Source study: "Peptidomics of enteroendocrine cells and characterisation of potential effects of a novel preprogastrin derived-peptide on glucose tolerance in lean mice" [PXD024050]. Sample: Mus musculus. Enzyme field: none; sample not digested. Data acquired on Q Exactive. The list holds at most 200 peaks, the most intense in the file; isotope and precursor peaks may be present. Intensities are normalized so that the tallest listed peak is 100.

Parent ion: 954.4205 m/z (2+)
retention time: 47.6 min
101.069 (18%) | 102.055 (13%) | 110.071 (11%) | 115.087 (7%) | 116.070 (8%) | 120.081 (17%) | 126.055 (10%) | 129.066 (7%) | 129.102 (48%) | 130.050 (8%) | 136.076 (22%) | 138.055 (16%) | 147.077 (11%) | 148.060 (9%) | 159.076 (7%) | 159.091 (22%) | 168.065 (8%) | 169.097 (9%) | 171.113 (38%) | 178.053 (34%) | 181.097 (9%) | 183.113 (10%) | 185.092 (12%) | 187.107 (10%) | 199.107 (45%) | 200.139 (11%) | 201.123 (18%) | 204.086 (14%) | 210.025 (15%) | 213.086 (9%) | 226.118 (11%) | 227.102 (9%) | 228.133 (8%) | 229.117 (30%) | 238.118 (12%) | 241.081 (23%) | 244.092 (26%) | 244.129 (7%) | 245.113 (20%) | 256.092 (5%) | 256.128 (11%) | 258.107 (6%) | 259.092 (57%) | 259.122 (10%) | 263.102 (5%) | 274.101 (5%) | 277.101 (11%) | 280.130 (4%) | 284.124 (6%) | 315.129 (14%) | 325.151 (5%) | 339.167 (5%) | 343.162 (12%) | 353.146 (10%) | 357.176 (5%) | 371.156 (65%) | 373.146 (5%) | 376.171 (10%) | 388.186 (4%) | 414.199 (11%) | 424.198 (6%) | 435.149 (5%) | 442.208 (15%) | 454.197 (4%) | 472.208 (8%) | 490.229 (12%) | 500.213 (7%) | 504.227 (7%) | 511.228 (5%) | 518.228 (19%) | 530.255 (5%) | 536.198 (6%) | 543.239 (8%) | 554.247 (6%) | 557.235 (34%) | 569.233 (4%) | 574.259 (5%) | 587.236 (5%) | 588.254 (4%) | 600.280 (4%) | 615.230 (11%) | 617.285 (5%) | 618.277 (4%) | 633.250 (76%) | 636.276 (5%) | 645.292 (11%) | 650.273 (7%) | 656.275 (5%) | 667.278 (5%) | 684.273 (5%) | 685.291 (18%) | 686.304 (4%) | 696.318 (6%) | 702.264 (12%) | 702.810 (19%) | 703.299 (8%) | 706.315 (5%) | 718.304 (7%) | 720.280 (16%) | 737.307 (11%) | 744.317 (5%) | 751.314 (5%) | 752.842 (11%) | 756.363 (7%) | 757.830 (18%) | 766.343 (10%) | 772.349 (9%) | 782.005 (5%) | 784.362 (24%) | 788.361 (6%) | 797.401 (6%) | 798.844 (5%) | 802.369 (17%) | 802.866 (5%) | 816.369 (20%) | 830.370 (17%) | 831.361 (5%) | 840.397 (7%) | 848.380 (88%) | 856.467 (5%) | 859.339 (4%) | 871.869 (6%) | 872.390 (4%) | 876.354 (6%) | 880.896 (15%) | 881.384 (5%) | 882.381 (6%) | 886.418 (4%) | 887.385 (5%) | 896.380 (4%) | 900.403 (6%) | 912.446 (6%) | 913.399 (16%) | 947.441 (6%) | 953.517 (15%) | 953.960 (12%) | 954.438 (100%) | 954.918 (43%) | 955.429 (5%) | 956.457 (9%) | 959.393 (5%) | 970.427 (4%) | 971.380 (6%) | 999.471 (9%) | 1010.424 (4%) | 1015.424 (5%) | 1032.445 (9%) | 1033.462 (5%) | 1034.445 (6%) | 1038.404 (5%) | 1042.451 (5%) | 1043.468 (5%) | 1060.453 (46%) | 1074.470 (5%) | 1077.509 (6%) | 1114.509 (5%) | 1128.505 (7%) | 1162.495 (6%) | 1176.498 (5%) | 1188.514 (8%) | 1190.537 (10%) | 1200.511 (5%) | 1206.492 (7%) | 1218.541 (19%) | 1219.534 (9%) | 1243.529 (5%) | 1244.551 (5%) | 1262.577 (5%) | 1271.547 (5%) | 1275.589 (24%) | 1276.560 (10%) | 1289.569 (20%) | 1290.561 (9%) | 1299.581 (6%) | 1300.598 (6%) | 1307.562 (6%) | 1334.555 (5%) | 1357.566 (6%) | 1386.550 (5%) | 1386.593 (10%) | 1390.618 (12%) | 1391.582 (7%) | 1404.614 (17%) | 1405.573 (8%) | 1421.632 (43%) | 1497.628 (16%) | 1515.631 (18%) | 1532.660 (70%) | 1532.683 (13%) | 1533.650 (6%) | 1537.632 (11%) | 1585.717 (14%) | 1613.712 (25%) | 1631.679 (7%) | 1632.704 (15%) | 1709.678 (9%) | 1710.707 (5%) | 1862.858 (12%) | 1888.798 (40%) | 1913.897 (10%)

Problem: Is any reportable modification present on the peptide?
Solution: None.

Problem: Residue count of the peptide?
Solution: 17 residues in total.

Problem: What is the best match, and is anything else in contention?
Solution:
1. PTGDFDSKPSWADQVEE, 99%

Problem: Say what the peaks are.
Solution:
immonium Q 101.07
immonium E 102.06
immonium F 120.08
y_1-H2O 130.05
y_1 148.06
internal TG 159.08
immonium W 159.09
a_2 171.11
b_2-H2O 181.10
internal PS 185.09
b_2 199.11
internal VE-CO 201.12
a_3 228.13
internal VE 229.12
b_3-H2O 238.12
internal DQ 244.09
internal TGD-H2O 256.09
b_3 256.13
y_2-H2O 259.09
internal DF 263.10
internal TGD 274.10
y_2 277.10
internal ADQ 315.13
internal QVE-H2O 339.17
a_4 343.16
b_4-H2O 353.15
internal QVE 357.18
b_4 371.16
y_3 376.17
internal ADQV 414.20
internal GDFD 435.15
internal PSWA 442.21
a_5 490.23
b_5-H2O 500.21
y_4 504.23
b_5 518.23
internal PSWAD 557.24
b_6-H2O 615.23
b_6 633.25
b_12-H2O++ 636.28
b_12++ 645.29
internal PSWADQ 685.29
b_7-H2O 702.26
b_13++ 702.81
b_7 720.28
b_14-H2O++ 757.83
b_15++ 816.37
b_8-H2O 830.37
b_8-NH3 831.36
b_8 848.38
y_7-NH3 859.34
b_16-H2O++ 871.87
b_16-NH3++ 872.39
b_16++ 880.90
b_10-NH3 1015.42
b_10 1032.45
y_9-H2O 1042.45
y_9 1060.45
b_11-H2O 1200.51
b_11 1218.54
b_11 isotope 1219.53
b_12-H2O 1271.55
y_11 1275.59
b_12 1289.57
b_13-H2O 1386.59
y_12 1390.62
b_13 1404.61
b_14-NH3 1515.63
b_14 1532.66
b_14 isotope 1533.65
b_15-H2O 1613.71